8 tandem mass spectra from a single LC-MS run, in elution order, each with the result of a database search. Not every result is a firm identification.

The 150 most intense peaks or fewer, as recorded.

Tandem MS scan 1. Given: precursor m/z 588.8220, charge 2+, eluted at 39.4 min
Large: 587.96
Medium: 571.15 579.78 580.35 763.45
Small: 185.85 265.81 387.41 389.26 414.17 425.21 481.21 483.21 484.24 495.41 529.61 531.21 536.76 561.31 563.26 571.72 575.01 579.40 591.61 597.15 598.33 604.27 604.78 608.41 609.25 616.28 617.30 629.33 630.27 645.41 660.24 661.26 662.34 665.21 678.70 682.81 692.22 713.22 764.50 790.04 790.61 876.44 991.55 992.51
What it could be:
1) GKDLFVQAGGGK, probability 0.85
2) another sequence or form, probability 0.15
Observed mass: 1175.629 Da
Identified fragments: y5 = 389.26, b4 = 414.17, b5 = 561.31, precursor-H2O 2+ = 579.78, y7 = 616.28, b6 = 660.24, y8 = 763.45, y8 isotope = 764.50, y9 = 876.44, y10 = 991.55, y10 isotope = 992.51

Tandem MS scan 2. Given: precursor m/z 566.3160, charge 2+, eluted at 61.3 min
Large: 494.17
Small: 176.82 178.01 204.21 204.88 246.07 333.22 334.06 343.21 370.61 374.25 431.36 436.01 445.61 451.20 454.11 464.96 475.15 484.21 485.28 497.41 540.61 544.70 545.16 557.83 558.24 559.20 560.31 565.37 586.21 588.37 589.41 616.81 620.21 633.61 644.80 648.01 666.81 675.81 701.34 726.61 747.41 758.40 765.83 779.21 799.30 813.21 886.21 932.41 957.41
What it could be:
1) M(+15.99)NALALAGKAR, probability 0.75
2) another sequence or form, probability 0.25
Observed mass: 1130.617 Da
Identified fragments: y2 = 246.07, y4 = 431.36, y9 2+ = 436.01, y8 = 799.30

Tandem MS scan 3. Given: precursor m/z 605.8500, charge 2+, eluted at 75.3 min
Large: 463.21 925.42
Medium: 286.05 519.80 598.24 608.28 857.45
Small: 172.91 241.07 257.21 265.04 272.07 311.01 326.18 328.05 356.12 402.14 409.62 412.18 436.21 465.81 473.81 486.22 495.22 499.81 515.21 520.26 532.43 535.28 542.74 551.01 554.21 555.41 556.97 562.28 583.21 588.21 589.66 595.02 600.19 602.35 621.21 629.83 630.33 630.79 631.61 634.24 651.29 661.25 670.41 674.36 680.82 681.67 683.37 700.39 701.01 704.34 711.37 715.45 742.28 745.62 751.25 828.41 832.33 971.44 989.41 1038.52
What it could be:
1) TAIPIDPEVQK, probability 0.90
Observed mass: 1209.685 Da
Identified fragments: b2 = 172.91, b3 = 286.05, y3-H2O = 356.12, y8 2+ = 463.21, y4-NH3 = 486.22, y9 2+ = 519.80, y5 = 600.19, y6 = 715.45, y7 = 828.41, y8 = 925.42

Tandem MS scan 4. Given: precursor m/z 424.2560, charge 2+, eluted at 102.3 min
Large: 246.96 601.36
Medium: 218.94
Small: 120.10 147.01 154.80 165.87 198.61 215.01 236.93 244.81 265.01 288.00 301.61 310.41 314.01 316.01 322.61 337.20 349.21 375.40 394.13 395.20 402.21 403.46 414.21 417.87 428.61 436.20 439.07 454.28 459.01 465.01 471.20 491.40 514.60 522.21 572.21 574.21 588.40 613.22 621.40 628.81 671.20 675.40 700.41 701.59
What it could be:
1) FVFPPIK, probability 0.40
2) another sequence or form, probability 0.60
Observed mass: 846.497 Da
Identified fragments: a2 = 218.94, b2 = 246.96, b3 = 394.13, b3 isotope = 395.20, y4 = 454.28, y5 = 601.36

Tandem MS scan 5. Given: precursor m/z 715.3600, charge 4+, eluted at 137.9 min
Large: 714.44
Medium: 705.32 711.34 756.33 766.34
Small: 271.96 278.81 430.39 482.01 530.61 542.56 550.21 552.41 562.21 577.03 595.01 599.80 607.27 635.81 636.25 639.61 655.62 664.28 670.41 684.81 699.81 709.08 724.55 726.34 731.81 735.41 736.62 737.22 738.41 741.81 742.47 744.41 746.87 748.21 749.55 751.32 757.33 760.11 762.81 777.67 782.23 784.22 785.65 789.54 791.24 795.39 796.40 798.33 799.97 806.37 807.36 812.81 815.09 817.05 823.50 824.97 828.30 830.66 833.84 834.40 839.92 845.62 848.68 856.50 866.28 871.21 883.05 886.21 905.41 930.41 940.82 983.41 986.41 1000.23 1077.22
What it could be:
1) DDIKIDQEAVAAYVGGEFPSNAGAHAGR, probability 0.90
Observed mass: 2857.411 Da
Identified fragments: b11 2+ = 599.80, y13 2+ = 636.25, y14 2+ = 664.28, y15-NH3 2+ or y15-H2O 2+ = 705.32, y8-H2O = 735.41, b14 2+ = 766.34, b7 = 828.30

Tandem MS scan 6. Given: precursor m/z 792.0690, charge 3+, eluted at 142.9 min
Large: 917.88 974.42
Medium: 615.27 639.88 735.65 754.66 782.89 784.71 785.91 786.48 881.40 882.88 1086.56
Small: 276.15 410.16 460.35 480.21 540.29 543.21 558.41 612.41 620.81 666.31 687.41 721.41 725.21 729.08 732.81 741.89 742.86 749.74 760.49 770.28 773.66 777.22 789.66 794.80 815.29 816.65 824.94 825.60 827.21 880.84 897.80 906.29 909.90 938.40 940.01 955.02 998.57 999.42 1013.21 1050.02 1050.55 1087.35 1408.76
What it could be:
1) IGAGQIADAMDDAIVGMKPDETR, probability 0.90
Observed mass: 2373.185 Da
Identified fragments: y2 = 276.15, b5-NH3 = 410.16, b6 = 540.29, y17 3+ = 612.41, b13 2+ = 615.27, y12 2+ = 666.31, b15 2+ = 721.41, y21 3+ = 735.65, b16 2+ = 749.74, y22 3+ = 754.66, precursor-H2O 3+ = 786.48, y14 2+ = 789.66, b17 2+ = 815.29, y15 2+ = 824.94, y16 2+ = 882.88, y17 2+ = 917.88, y18 2+ = 974.42, b21 2+ = 1050.02

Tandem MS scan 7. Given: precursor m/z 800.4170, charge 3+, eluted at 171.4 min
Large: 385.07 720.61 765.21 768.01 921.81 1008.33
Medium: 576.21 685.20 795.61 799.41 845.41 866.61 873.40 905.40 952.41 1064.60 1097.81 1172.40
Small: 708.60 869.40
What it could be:
1) FSEVLGSLAENAGEEASPLLIPR, probability 0.90
Observed mass: 2398.229 Da
Identified fragments: y3 = 385.07, b5 = 576.21, y6 = 708.60, b7 = 720.61, y7 = 795.61, y8 = 866.61, b20 2+ = 1008.33, b21 2+ = 1064.60

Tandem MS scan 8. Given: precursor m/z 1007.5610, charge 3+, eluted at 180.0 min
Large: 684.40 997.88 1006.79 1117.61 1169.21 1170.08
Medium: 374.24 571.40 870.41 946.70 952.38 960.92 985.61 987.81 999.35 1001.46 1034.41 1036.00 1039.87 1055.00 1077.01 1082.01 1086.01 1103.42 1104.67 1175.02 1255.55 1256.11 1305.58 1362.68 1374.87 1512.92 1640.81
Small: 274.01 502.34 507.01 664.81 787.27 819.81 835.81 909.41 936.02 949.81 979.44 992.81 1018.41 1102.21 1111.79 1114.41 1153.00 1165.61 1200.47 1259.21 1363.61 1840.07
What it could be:
1) IAIDVC(+57.02)DGVYIHSLVGNLKPGDIPAEVR, probability 0.90
Observed mass: 3019.661 Da
Identified fragments: y2 = 274.01, y5 = 571.40, y6 = 684.40, b7 = 787.27, y24 3+ = 870.41, b27 3+ or y18-NH3 2+ = 949.81, precursor-H2O 3+ = 1001.46, b19 2+ = 1034.41, y19 2+ = 1039.87, b21 2+ = 1111.79, y21 2+ = 1117.61, b22 2+ = 1169.21, y22 2+ = 1175.02, y23 2+ = 1255.55, y25 2+ = 1362.68

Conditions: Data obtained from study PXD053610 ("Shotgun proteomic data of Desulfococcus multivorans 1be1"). Material from Desulfococcus multivorans DSM 2059 was analysed. Conditions of this sample: strain: 1be1 (DSM 2059); material: cells; extract: whole-cell lysate, tryptic digest (soluble proteins, shotgun). The sample was digested using trypsin. The instrument in this experiment was Bruker Daltonics amaZon series. Fragment masses are of low resolution, good to about 0.5 m/z.